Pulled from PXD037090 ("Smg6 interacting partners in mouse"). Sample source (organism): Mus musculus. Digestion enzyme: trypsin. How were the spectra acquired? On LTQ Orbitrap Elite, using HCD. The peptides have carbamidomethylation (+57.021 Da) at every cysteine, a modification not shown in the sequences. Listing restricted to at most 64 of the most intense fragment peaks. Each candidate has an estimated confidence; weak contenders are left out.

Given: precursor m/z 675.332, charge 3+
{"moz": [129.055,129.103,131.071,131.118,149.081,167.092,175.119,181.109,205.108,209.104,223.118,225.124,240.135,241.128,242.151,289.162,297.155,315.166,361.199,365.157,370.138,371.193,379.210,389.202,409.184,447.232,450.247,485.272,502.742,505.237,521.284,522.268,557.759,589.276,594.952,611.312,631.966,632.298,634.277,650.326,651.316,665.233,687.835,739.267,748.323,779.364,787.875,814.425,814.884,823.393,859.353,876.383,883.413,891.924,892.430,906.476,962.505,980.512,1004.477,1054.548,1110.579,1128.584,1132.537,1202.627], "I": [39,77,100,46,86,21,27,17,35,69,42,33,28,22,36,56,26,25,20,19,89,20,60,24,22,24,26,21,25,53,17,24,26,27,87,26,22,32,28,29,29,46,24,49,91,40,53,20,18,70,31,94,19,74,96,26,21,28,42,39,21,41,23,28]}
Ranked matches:
#1 LQHAAELEQKQNESENR (confidence 99%)
Formula: C82H134N28O32; Monoisotopic mass: 2022.9719 Da; Share of listed intensity explained: 51%; Backbone bonds with an ion: 13 of 16; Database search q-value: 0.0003; Order taken from the database: L1-Q2, L7-E8, S14-E15
Explained peaks: 175.119 y1, 181.109 internal-HA-CO, 209.104 internal-HA, 225.124 b2-NH3, 242.151 b2, 289.162 y2, 361.199 b3-H2O, 371.193 internal-LEQ, 379.210 b3, 409.184 internal-HAAE, 450.247 b4, 502.742 y8++, 505.237 y4, 521.284 b5, 594.952 y15+++, 634.277 y5, 650.326 b6, 687.835 y11++, 748.323 y6, 779.364 y13-NH3++, 787.875 y13++, 814.884 y14-NH3++, 823.393 y14++, 859.353 y7-NH3, 876.383 y7, 883.413 y15-NH3++, 891.924 y15++, 892.430 y15++ 13C, 1004.477 y8, 1132.537 y9